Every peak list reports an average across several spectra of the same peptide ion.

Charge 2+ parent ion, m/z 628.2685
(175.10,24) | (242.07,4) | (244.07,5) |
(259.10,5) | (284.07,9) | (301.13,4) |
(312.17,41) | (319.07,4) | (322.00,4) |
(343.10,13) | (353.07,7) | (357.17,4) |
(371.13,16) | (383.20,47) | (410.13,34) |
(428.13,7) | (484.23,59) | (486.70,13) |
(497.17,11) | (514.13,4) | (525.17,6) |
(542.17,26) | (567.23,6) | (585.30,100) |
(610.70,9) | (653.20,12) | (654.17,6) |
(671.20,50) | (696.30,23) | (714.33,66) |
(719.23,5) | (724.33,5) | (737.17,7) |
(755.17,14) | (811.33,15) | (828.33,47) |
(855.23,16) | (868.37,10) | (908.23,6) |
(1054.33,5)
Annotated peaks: 175.10: y1, 284.07: b3, 312.17: y2, 343.10: a4, 353.07: b4-H2O, 371.13: b4, 383.20: y3, 410.13: b5-H2O, 428.13: b5, 484.23: y4, 486.70: y9++, 514.13: a6, 525.17: b6-NH3, 542.17: b6, 567.23: y5-H2O, 585.30: y5, 653.20: b7-H2O, 671.20: b7, 696.30: y6-H2O, 714.33: y6, 755.17: b8-NH3, 811.33: y7-NH3, 828.33: y7, 855.23: b9-H2O, 868.37: y8-NH3
Peptide: Q(-17.03)GDSGNETTAHR (99%)
Modified residues: cyclisation to pyroglutamate on Q1

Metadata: The analysed material came from Rattus norvegicus. Precursors were fragmented using CID. Expect fragment mass errors of up to 0.5 m/z.